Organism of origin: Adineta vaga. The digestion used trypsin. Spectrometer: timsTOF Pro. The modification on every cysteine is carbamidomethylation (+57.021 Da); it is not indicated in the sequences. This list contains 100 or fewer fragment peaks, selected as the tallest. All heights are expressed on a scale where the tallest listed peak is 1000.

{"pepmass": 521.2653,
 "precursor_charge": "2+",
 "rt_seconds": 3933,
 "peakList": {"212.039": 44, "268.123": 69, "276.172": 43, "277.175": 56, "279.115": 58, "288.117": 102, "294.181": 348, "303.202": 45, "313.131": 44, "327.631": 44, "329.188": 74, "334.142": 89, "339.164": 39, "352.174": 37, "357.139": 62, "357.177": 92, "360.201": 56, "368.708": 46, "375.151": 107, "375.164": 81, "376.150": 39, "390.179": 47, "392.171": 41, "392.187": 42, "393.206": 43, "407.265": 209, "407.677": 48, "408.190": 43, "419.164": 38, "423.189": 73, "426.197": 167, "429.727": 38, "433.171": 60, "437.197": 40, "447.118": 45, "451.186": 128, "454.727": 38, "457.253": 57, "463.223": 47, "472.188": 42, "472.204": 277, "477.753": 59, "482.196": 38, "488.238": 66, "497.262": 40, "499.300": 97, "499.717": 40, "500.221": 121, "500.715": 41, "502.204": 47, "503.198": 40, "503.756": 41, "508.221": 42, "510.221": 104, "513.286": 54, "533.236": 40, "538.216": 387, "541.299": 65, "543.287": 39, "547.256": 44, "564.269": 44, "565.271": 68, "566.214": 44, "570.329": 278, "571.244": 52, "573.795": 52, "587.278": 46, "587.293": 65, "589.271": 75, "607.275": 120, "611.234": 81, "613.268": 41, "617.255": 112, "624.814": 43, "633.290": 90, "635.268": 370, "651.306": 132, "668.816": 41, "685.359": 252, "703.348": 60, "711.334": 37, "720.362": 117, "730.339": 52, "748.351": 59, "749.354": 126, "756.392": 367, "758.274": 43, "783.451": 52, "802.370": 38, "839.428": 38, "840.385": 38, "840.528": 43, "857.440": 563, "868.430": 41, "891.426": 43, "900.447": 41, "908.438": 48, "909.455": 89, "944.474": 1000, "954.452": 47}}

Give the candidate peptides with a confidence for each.
- PSTADYIFK: 99%

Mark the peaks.
- y2-H2O, 276.172
- internal-TAD, 288.117
- y2, 294.181
- b4-H2O, 339.164
- b4, 357.177
- internal-STAD, 375.151
- y3, 407.265
- internal-TADY, 451.186
- internal-ADYI, 463.223
- b5, 472.204
- y4, 570.329
- a6, 607.275
- b6-H2O, 617.255
- b6, 635.268
- y5, 685.359
- a7, 720.362
- b7-H2O, 730.339
- b7, 748.351
- y6, 756.392
- y7-H2O, 839.428
- y7, 857.440
- y8, 944.474

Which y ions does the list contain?
y2, y3, y4, y5, y6, y7 and y8.